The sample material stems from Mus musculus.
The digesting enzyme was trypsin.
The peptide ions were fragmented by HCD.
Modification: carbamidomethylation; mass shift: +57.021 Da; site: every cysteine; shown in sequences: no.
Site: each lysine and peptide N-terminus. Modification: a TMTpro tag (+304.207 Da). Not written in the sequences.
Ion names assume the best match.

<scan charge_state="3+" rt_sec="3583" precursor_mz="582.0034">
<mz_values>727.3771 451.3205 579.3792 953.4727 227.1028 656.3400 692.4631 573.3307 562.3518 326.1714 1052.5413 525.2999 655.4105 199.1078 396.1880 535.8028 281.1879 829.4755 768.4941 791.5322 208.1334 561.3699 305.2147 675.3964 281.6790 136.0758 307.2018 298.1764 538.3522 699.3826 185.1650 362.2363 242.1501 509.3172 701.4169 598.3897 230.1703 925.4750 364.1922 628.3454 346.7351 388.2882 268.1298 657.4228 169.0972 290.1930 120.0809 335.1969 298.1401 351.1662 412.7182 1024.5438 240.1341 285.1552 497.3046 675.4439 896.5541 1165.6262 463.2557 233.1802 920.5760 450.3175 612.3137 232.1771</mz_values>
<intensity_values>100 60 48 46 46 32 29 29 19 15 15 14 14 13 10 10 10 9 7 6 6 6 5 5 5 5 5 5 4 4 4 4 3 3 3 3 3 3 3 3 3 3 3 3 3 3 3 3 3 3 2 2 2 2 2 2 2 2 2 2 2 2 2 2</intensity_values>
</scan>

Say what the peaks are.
{"451.3205": "y1 +K", "579.3792": "y2 +Q", "290.1930": "y2^2", "692.4631": "y3 +L", "346.7351": "y3^2", "791.5322": "y4 +V", "920.5760": "y5 +E", "509.3172": "y6^2 +P", "362.2363": "b1 +G", "525.2999": "b2 +Y", "656.3400": "b3 +M", "727.3771": "b4 +A", "953.4727": "b6 +PE", "1052.5413": "b7 +V", "1165.6262": "b8 +L", "561.3699": "y2-H2O", "562.3518": "y2-NH3", "281.6790": "y2-NH3^2", "497.3046": "a2", "628.3454": "a3", "699.3826": "a4", "925.4750": "a6", "1024.5438": "a7", "169.0972": "int. AP", "199.1078": "int. PE-CO", "227.1028": "int. PE", "242.1501": "int. LQ", "298.1401": "int. APE", "326.1714": "int. PEV", "136.0758": "imm. Y", "305.2147": "intact tag"}

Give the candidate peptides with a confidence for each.
GYMAPEVLQK
Estimated probability: 99%